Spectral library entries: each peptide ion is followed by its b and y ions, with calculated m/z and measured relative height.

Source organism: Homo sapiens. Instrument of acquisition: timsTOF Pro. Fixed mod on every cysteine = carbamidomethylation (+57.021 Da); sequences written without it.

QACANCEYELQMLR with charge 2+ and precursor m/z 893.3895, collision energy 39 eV
288.203 ... 26 "y2"
360.134 ... 81 "b3"
419.243 ... 44 "y3"
431.171 ... 33 "b4"
545.214 ... 40 "b5"
547.302 ... 100 "y4"
660.386 ... 41 "y5"
705.244 ... 15 "b6"
789.429 ... 15 "y6"
952.492 ... 10 "y7"
997.350 ... 32 "b8"
1081.535 ... 38 "y8"
1241.565 ... 22 "y9"
1355.608 ... 52 "y10"
1426.645 ... 47 "y11"

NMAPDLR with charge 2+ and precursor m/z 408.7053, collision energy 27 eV
246.091 ... 49 "b2"
288.203 ... 57 "y2"
403.230 ... 100 "y3"
500.283 ... 51 "y4"
571.320 ... 59 "y5"
702.360 ... 42 "y6"

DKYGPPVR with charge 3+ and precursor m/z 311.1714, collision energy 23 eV
274.187 ... 36 "y2"
371.240 ... 100 "y3"
407.193 ... 32 "b3"
464.214 ... 32 "b4"
468.293 ... 8 "y4"
525.314 ... 16 "y5"

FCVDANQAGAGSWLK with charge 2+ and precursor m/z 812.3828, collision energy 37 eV
260.197 ... 60 "y2"
308.106 ... 69 "b2"
407.175 ... 67 "b3"
522.202 ... 16 "b4"
533.308 ... 33 "y4"
590.330 ... 33 "y5"
593.239 ... 45 "b5"
707.282 ... 63 "b6"
718.388 ... 100 "y7"
789.425 ... 44 "y8"
917.484 ... 46 "y9"
1031.527 ... 46 "y10"
1102.564 ... 48 "y11"
1217.591 ... 31 "y12"
1316.659 ... 12 "y13"

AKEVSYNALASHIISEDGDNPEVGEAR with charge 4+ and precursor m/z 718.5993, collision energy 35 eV
246.156 ... 26 "y2"
329.182 ... 13 "b3"
375.199 ... 27 "y3"
379.196 ... 43 "y7 2+"
396.698 ... 19 "b7 2+"
428.250 ... 23 "b4"
432.217 ... 57 "b8 2+"
432.220 ... 100 "y4"
436.217 ... 4 "y8 2+"
515.282 ... 27 "b5"
531.289 ... 51 "y5"
636.323 ... 38 "b12 2+"
660.331 ... 33 "y6"
678.346 ... 25 "b6"
692.865 ... 24 "b13 2+"
744.334 ... 8 "y14 2+"
749.407 ... 22 "b14 2+"
757.384 ... 92 "y7"
792.389 ... 26 "b7"
792.923 ... 28 "b15 2+"
857.444 ... 27 "b16 2+"
863.426 ... 4 "b8"
914.957 ... 10 "b17 2+"
943.468 ... 26 "b18 2+"
976.510 ... 13 "b9"
986.454 ... 20 "y9"
1000.982 ... 29 "b19 2+"
1043.475 ... 8 "y10"
1047.547 ... 18 "b10"
1058.003 ... 26 "b20 2+"
1384.722 ... 8 "b13"
1600.745 ... 4 "y15"

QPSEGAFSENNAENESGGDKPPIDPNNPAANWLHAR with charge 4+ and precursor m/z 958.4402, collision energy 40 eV
246.156 ... 53 "y2"
341.693 ... 92 "y5 2+"
383.215 ... 74 "y3"
496.299 ... 53 "y4"
518.278 ... 42 "y9 2+"
570.252 ... 32 "b6"
680.847 ... 81 "y12 2+"
682.378 ... 63 "y5"
717.320 ... 49 "b7"
796.421 ... 59 "y6"
804.352 ... 38 "b8"
867.458 ... 41 "y7"
891.955 ... 86 "y16 2+"
933.395 ... 37 "b9"
938.495 ... 100 "y8"
956.003 ... 40 "y17 2+"
1035.548 ... 66 "y9"
1070.538 ... 49 "y20 2+"
1178.575 ... 52 "y22 2+"
1232.518 ... 35 "b12"
1685.851 ... 31 "y15"

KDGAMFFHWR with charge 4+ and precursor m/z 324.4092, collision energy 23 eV
244.129 ... 50 "b2"
301.151 ... 27 "b3"
323.166 ... 100 "y4 2+"
361.198 ... 98 "y2"
498.257 ... 29 "y3"
645.326 ... 60 "y4"
792.394 ... 24 "y5"

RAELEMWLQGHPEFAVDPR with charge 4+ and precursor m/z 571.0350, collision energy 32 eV
272.172 ... 63 "y2"
279.156 ... 11 "y5 2+"
357.188 ... 3 "b3"
387.199 ... 31 "y3"
417.211 ... 14 "y7 2+"
458.721 ... 22 "b7 2+"
470.272 ... 29 "b4"
486.267 ... 28 "y4"
515.263 ... 39 "b8 2+"
534.267 ... 26 "y9 2+"
579.292 ... 20 "b9 2+"
599.315 ... 100 "b5"
626.807 ... 22 "y11 2+"
676.332 ... 38 "b11 2+"
683.349 ... 26 "y12 2+"
704.373 ... 30 "y6"
730.355 ... 54 "b6"
789.380 ... 11 "b13 2+"
833.415 ... 31 "y7"
916.435 ... 25 "b7"
930.468 ... 23 "y8"
1027.494 ... 15 "y17 2+"
1067.527 ... 17 "y9"
1124.548 ... 22 "y10"
1252.607 ... 18 "y11"

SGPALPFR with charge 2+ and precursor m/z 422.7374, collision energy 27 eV
419.240 ... 65 "y3"
532.324 ... 35 "y4"
603.361 ... 100 "y5"
700.414 ... 24 "y6"
757.436 ... 19 "y7"

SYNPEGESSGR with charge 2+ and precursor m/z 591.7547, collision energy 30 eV
251.103 ... 19 "b2"
365.146 ... 64 "b3"
406.204 ... 32 "y4"
535.247 ... 21 "y5"
591.241 ... 8 "b5"
592.269 ... 54 "y6"
721.311 ... 32 "y7"
818.364 ... 100 "y8"
932.407 ... 49 "y9"

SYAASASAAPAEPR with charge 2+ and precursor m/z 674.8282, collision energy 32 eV
251.103 ... 63 "b2"
272.172 ... 46 "y2"
322.140 ... 68 "b3"
393.177 ... 74 "b4"
401.214 ... 52 "y3"
472.251 ... 53 "y4"
480.209 ... 55 "b5"
551.246 ... 44 "b6"
569.304 ... 100 "y5"
638.278 ... 19 "b7"
640.341 ... 88 "y6"
709.315 ... 49 "b8"
711.378 ... 63 "y7"
780.352 ... 39 "b9"
798.410 ... 99 "y8"
869.448 ... 37 "y9"
948.442 ... 33 "b11"
956.480 ... 43 "y10"
1027.517 ... 27 "y11"
1098.554 ... 55 "y12"

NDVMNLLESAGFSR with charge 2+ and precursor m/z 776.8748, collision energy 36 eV
230.077 ... 60 "b2"
262.151 ... 52 "y2"
329.146 ... 80 "b3"
409.219 ... 38 "y3"
460.186 ... 31 "b4"
466.241 ... 49 "y4"
537.278 ... 43 "y5"
574.229 ... 33 "b5"
624.310 ... 67 "y6"
687.313 ... 68 "b6"
753.353 ... 89 "y7"
800.397 ... 36 "b7"
866.437 ... 100 "y8"
979.521 ... 34 "y9"
1093.564 ... 6 "y10"
1144.530 ... 14 "b11"
1224.604 ... 36 "y11"
1323.673 ... 46 "y12"

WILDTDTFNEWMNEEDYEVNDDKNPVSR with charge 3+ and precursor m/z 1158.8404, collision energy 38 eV
300.171 ... 86 "b2"
413.255 ... 51 "b3"
458.272 ... 55 "y4"
522.757 ... 63 "y9 2+"
528.282 ... 100 "b4"
572.291 ... 56 "y10 2+"
572.315 ... 60 "y5"
629.329 ... 65 "b5"
636.813 ... 53 "y11 2+"
700.410 ... 64 "y6"
718.344 ... 57 "y12 2+"
744.356 ... 51 "b6"
815.437 ... 93 "y7"
845.404 ... 52 "b7"
904.900 ... 35 "y15 2+"
961.922 ... 95 "y16 2+"
992.472 ... 49 "b8"
1027.442 ... 58 "y17 2+"
1044.507 ... 36 "y9"
1120.482 ... 43 "y18 2+"
1143.575 ... 84 "y10"
1185.003 ... 98 "y19 2+"
1315.559 ... 56 "y21 2+"
1435.681 ... 16 "y12"
1474.120 ... 8 "y24 2+"
1588.175 ... 41 "y26 2+"

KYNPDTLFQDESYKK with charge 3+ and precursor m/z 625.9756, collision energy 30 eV
275.208 ... 45 "y2"
292.166 ... 36 "b2"
406.208 ... 43 "b3"
416.714 ... 29 "b7 2+"
438.271 ... 29 "y3"
449.219 ... 62 "y7 2+"
490.248 ... 26 "b8 2+"
503.261 ... 35 "b4"
522.753 ... 30 "y8 2+"
525.303 ... 20 "y4"
579.295 ... 35 "y9 2+"
611.791 ... 41 "b10 2+"
618.288 ... 21 "b5"
629.819 ... 59 "y10 2+"
654.346 ... 24 "y5"
676.312 ... 21 "b11 2+"
719.336 ... 56 "b6"
735.859 ... 19 "y12 2+"
769.373 ... 91 "y6"
792.881 ... 41 "y13 2+"
832.420 ... 100 "b7"
897.431 ... 23 "y7"
979.488 ... 19 "b8"
1044.500 ... 14 "y8"
1157.584 ... 19 "y9"
1470.711 ... 26 "y12"